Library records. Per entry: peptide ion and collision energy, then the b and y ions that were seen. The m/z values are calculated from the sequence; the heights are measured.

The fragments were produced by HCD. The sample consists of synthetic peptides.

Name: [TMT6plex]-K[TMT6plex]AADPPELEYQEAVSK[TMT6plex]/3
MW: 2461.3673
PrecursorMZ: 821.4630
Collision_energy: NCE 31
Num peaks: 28
365.255 10 b3(2+)
376.276 50 y1
422.768 999 b4(2+)
463.308 200 y2
471.295 40 b5(2+)
519.821 10 b6(2+)
562.376 120 y3
584.342 80 b7(2+)
633.413 140 y4
640.884 70 b8(2+)
705.406 200 b9(2+)
729.502 10 b3
762.456 140 y5
786.937 90 b10(2+)
809.930 80 y12(2+)
844.529 320 b4
850.967 90 b11(2+)
890.514 80 y6
915.488 100 b12(2+)
951.006 70 b13(2+)
1000.541 30 b14(2+)
1053.578 70 y7
1167.677 10 b7
1182.620 30 y8
1280.761 10 b8
1295.704 10 y9
1409.804 20 b9
1618.853 130 y12

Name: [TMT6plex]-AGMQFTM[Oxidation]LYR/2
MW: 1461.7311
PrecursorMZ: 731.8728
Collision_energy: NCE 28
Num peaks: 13
175.119 999 y1
301.207 480 b1
338.182 140 y2
358.229 260 b2
451.266 180 y3
489.269 420 b3
617.328 799 b4
764.396 460 b5
865.444 460 b6
974.476 90 y7
1012.479 180 b7
1125.563 90 b8
1162.538 70 y9

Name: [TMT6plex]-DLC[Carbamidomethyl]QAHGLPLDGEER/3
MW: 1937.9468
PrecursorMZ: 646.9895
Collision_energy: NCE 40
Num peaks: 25
175.119 460 y1
304.162 480 y2
345.197 280 b1
408.198 30 y7(2+)
433.204 10 y3
458.281 400 b2
464.740 20 y8(2+)
477.737 370 b6(2+)
490.226 999 y4
506.248 470 b7(2+)
561.781 10 y10(2+)
562.790 50 b8(2+)
605.253 150 y5
618.312 579 b3
746.370 889 b4
815.389 779 y7
817.408 939 b5
818.404 260 b13(2+)
928.473 90 y8
954.466 30 b6
985.495 320 y9
1011.488 40 b7
1122.554 60 y10
1124.572 10 b8
1193.591 20 y11

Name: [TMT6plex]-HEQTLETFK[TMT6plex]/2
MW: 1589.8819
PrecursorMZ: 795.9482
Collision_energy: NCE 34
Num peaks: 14
367.229 999 b1
376.276 669 y1
496.272 839 b2
523.344 400 y2
624.330 250 b3
624.392 400 y3
725.378 310 b4
753.434 480 y4
838.462 360 b5
866.518 420 y5
1068.552 230 b7
1095.625 470 y7
1215.621 170 b8
1224.667 779 y8

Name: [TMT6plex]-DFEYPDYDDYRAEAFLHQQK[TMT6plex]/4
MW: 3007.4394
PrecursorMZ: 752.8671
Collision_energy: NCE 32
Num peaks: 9
376.276 999 y1
385.230 666 y4(2+)
504.334 666 y2
540.633 999 y11(3+)
632.393 666 y3
671.672 666 y14(3+)
784.371 333 b4
1063.963 333 b15(2+)
1120.505 666 b16(2+)

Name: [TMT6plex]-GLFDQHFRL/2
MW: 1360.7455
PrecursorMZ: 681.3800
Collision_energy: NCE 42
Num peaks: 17
132.102 10 y1
287.192 300 b1
288.203 110 y2
400.276 290 b2
435.271 90 y3
464.248 110 b6(2+)
537.782 20 b7(2+)
538.288 30 y8(2+)
547.344 170 b3
572.330 70 y4
615.833 30 b8(2+)
662.371 999 b4
700.389 480 y5
790.430 559 b5
815.416 40 y6
927.489 60 b6
962.484 50 y7

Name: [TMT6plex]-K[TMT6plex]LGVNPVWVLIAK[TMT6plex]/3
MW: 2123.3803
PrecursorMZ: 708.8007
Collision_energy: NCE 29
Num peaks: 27
376.276 190 y1
379.270 20 b3(2+)
428.805 50 b4(2+)
447.313 450 y2
479.818 10 y6(2+)
485.826 360 b5(2+)
534.352 200 b6(2+)
560.397 450 y3
577.879 20 y8(2+)
583.887 999 b7(2+)
587.428 10 b1
673.481 490 y4
676.926 689 b8(2+)
726.461 769 b9(2+)
772.549 290 y5
783.003 420 b10(2+)
839.545 120 b11(2+)
856.602 40 b4
875.063 50 b12(2+)
958.629 380 y6
970.645 120 b5
1057.697 20 y7
1154.750 40 y8
1166.766 90 b7
1268.793 10 y9
1352.845 20 b8
1451.914 10 b9

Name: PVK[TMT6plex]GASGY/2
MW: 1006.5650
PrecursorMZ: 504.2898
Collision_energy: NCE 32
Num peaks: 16
182.081 340 y1
197.128 170 b2
239.103 190 y2
306.208 240 b4(2+)
326.135 190 y3
341.726 210 b5(2+)
385.242 260 b6(2+)
413.753 110 b7(2+)
454.193 60 y5
554.386 400 b3
611.408 180 b4
682.445 380 b5
769.477 90 b6
811.451 999 y6
826.498 60 b7
910.520 340 y7

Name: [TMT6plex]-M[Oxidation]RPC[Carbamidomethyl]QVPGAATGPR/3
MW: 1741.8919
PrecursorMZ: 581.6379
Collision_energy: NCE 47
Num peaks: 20
175.119 180 y1
272.172 80 y2
315.683 20 b3(2+)
329.193 90 y3
363.698 140 y8(2+)
377.206 30 b1
430.241 80 y4
477.262 130 y10(2+)
501.278 70 y5
509.262 10 b6(2+)
586.299 30 b8(2+)
605.803 20 y12(2+)
621.818 20 b9(2+)
629.337 300 y7
683.854 150 y13(2+)
726.389 999 y8
825.458 90 y9
953.516 110 y10
1113.547 30 y11
1210.600 110 y12

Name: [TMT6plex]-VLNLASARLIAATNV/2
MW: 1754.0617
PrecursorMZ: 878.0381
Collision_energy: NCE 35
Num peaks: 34
118.086 10 y1
232.129 110 y2
329.239 999 b1
333.177 70 y3
404.214 20 y4
429.264 10 y8(2+)
442.323 410 b2
475.251 20 y5
527.832 210 b8(2+)
556.366 440 b3
584.374 100 b9(2+)
588.335 10 y6
640.916 170 b10(2+)
669.450 250 b4
676.435 180 b11(2+)
711.953 250 b12(2+)
740.487 340 b5
762.477 220 b13(2+)
819.499 390 b14(2+)
827.519 140 b6
857.520 50 y8
898.556 70 b7
928.557 50 y9
1015.589 130 y10
1054.657 30 b8
1086.627 240 y11
1167.741 20 b9
1199.711 150 y12
1280.825 40 b10
1313.754 310 y13
1351.862 30 b11
1422.899 30 b12
1426.838 450 y14
1523.947 30 b13

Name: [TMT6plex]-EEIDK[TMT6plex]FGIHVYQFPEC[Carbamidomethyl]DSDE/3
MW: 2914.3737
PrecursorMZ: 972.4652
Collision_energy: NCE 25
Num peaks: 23
263.087 20 y2
359.213 20 b1
465.146 20 y4
488.255 20 b2
610.850 40 b6(2+)
625.177 110 y5
639.361 30 b7(2+)
695.903 120 b8(2+)
716.366 80 b4
764.432 350 b9(2+)
813.966 420 b10(2+)
851.272 659 y7
895.498 250 b11(2+)
959.527 559 b12(2+)
998.341 250 y8
1033.062 999 b13(2+)
1100.515 70 y16(2+)
1126.399 60 y9
1146.109 140 b15(2+)
1226.125 30 b16(2+)
1283.638 40 b17(2+)
1289.463 90 y10
1525.590 20 y12

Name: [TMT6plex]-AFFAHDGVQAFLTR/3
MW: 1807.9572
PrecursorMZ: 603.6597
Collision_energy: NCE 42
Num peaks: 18
175.119 484 y1
276.167 151 y2
301.207 484 b1
389.251 121 y3
402.224 242 b5(2+)
448.276 939 b2
459.737 666 b6(2+)
488.248 454 b7(2+)
536.319 151 y4
537.782 91 b8(2+)
595.344 999 b3
601.811 91 b9(2+)
607.356 242 y5
666.381 939 b4
735.415 212 y6
834.483 61 y7
891.505 272 y8
1006.532 212 y9